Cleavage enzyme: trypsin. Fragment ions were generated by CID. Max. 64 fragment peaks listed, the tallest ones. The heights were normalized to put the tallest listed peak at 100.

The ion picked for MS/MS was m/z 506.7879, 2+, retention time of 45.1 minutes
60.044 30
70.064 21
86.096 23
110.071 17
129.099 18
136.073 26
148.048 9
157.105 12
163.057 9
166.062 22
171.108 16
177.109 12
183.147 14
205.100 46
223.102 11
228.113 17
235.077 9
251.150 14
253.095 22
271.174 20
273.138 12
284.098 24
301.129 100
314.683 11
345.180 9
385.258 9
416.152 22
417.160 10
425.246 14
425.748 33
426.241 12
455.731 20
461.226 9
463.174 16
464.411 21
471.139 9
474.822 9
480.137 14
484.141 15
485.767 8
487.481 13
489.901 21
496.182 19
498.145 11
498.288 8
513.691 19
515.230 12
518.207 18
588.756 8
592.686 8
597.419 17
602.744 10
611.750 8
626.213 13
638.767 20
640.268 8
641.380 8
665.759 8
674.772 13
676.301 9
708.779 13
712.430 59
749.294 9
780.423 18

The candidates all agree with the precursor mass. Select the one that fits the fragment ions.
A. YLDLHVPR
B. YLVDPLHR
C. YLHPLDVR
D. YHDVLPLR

D, sequence YHDVLPLR. Count the b and y ions that match: 1 for A, 1 for B, 1 for C and 7 for D.

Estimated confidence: probable, 90%
Peaks accounted for:
* 70.06 = immonium P
* 86.10 = immonium L/I
* 110.07 = immonium H
* 136.07 = immonium Y
* 271.17 = y2-17
* 273.14 = a2
* 301.13 = b2
* 385.26 = y3
* 416.15 = b3
* 425.25 = y7^2+
* 515.23 = b4
* 597.42 = y5
* 712.43 = y6